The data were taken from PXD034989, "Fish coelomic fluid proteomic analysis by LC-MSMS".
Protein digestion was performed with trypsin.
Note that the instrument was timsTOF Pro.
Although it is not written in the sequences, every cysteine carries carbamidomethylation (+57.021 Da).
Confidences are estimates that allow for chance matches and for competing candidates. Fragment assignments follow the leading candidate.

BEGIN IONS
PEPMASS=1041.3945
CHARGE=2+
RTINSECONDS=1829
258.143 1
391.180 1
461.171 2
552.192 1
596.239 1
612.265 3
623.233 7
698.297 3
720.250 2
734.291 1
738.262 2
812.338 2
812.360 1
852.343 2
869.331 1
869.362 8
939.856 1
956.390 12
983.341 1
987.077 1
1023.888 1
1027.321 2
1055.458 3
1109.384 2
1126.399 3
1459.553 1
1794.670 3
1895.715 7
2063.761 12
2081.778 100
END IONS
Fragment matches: 2081.78 is precursor, 956.39 is y9, 869.36 is y8, 623.23 is b6, 1895.72 is y17, 698.30 is y6, 1794.67 is y16, 1055.46 is y10, 1126.40 is b10, 738.26 is b7, 1027.32 is b9, 812.34 is y7, 852.34 is y8-NH3, 720.25 is b7-H2O, 391.18 is y3, 939.86 is y17-NH3^2, 869.33 is y15^2, 1459.55 is y13, 258.14 is y2-H2O
Peptide: ADTGDYDCEVSGNSGYDEK
Posterior probability: 99%
Error: -2.8 ppm; Intensity explained: 86%; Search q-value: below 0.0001; Stretches of unproven order: A1-D2, D5-Y6, C8-E9, S14-Y16, D17-K19